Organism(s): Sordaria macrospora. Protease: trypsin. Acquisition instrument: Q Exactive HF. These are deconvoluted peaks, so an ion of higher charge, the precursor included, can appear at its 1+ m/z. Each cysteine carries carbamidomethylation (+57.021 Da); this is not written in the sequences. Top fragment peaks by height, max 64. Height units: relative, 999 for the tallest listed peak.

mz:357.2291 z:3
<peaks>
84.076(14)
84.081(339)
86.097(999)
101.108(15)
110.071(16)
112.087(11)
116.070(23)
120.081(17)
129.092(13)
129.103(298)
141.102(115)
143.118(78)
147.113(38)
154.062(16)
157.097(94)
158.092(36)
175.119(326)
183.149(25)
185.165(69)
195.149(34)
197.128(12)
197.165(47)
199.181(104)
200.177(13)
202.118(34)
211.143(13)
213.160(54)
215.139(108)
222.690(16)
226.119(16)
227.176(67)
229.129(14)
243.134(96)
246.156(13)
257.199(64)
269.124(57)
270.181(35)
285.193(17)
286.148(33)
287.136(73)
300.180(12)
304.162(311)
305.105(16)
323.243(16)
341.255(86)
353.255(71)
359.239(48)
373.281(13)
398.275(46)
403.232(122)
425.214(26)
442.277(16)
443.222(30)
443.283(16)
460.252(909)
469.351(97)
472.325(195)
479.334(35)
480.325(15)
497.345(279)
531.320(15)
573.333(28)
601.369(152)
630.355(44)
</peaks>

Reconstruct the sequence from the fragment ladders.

The precursor appears at m/z 357.2291 with charge 3+; its neutral mass is 1068.665 Da.

The y ions, taken from the C-terminus, build up from water plus a proton (19.018):
y1 175.119: +156.101 = R
y2 304.162: +129.043 = E
y3 403.232: +99.070 = V
y4 460.252: +57.020 = G
y5 573.333: +113.081 = L/I
y6 630.355: +57.022 = G
Final y -> MH+: 439.32 = an unresolved gap

Reading the b ions from the N-terminus, with a proton (1.007) as the start:
b? 341.255: +340.248 = an unresolved gap
b? 497.345: +156.090 = a gap that could be R, or G + V

The complement of y 630.355 lies 99.07 from b 341.255: V

Combined: {340.248}VGLGVER. These steps give only the mass of each gap. Leu and Ile weigh the same, so both are written L.

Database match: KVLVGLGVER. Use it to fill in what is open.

340.248: KVL, 340.247 by calculation
The whole peptide comes to 1068.666 Da, against 1068.665 measured.

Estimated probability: 0.99
Peak identities:
y1: 175.12
y2: 304.16
y3: 403.23
y3++: 202.12
y4: 460.25
y5: 573.33
y6: 630.36
b3: 341.26
b5: 497.35
y1-NH3: 158.09
y2-H2O: 286.15
y2-NH3: 287.14
y4-NH3: 443.22
b2-NH3: 211.14
b3-H2O: 323.24
b5-H2O: 479.33
a1: 101.11
a2: 200.18
a5: 469.35
internal VG-CO: 129.10
internal VG: 157.10
internal VL-CO: 185.17
internal VL: 213.16
internal LVG: 270.18
Imm-K-NH3: 84.08
Imm-L/I: 86.10
Imm-R-NH3: 112.09